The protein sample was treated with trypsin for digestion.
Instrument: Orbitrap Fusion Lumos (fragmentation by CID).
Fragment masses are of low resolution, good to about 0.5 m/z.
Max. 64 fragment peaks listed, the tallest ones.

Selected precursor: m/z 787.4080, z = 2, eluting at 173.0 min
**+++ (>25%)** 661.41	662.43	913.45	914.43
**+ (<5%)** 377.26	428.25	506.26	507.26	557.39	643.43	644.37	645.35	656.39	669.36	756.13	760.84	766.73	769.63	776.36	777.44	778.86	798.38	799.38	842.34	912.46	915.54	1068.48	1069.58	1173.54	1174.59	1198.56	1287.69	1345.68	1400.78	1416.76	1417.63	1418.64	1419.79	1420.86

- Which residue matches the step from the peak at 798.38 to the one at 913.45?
  The match is aspartate (D): gap 115.07, residue mass 115.03.

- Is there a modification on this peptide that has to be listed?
  Yes. On the peptide: a TMT 6/10/11-plex tag on the N-terminus.

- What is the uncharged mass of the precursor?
  It comes to 1572.801 Da, via (m/z − 1.00728) × 2.

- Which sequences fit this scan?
  (tmt)-FEYEDPYLIR (0.99)

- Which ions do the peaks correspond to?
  {"b1": 377.26, "b2": 506.26, "b2 13C": 507.26, "y5": 661.41, "b3": 669.36, "b4": 798.38, "b4 13C": 799.38, "b5": 913.45, "b7": 1173.54}

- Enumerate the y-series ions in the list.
  y5.

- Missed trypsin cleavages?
  None.

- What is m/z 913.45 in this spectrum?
  m/z 913.45 is assigned as b5, that is, the first 5 residues (FEYED), charge 1+.